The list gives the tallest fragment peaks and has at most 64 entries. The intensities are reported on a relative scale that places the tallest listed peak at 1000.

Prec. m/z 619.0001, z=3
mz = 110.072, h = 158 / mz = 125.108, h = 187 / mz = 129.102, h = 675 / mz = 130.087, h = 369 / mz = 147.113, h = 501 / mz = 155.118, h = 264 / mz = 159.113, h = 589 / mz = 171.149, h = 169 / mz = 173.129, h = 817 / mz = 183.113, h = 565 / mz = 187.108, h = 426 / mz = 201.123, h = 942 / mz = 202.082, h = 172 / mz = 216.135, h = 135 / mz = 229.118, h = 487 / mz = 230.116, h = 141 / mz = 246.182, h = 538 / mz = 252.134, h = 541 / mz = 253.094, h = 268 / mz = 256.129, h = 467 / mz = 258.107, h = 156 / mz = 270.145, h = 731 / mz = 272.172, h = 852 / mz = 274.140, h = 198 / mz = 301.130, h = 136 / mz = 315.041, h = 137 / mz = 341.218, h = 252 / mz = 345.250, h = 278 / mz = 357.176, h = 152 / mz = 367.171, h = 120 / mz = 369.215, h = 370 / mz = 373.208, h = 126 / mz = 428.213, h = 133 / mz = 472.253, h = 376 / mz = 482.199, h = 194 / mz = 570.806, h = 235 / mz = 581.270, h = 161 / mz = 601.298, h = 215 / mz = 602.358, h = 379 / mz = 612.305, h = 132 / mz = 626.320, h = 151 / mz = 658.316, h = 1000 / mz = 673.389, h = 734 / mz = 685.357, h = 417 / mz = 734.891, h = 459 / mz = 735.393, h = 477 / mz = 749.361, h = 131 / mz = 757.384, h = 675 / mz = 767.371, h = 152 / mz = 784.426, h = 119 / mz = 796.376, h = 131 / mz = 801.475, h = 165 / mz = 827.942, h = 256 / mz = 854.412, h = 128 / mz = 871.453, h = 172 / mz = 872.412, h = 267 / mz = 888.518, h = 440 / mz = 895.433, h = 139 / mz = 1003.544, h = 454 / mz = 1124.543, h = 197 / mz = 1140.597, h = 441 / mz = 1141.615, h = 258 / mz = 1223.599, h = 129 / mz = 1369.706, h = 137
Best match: LSSVVTQHDSKKAGAEVV (confident, 98%)
Mods: none; Formula: C79H135N23O28; Theoretical neutral mass: 1853.9847 Da; Bond coverage: 10 of 17; Precursor neutral mass: 1853.978 Da
Assigned peaks: 110.072 = Imm-H | 173.129 = a2 | 183.113 = b2-H2O | 201.123 = b2 | 256.129 = int(SSV-H2O) | 258.107 = int(GAE) | 270.145 = b3-H2O | 274.140 = int(SSV) | 357.176 = int(GAEV) | 367.171 = int(TQH) | 369.215 = b4-H2O | 373.208 = int(SSVV) | 482.199 = int(TQHD) | 570.806 = y11++ | 626.320 = y12-NH3++ | 673.389 = y7 | 685.357 = y13++ | 734.891 = y14++ | 735.393 = y14++ M+1 | 784.426 = y15++ | 801.475 = y8 | 827.942 = y16++ | 871.453 = y17++ | 888.518 = y9 | 1003.544 = y10 | 1140.597 = y11 | 1369.706 = y13

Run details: The sample derives from Homo sapiens. Fragmentation = HCD.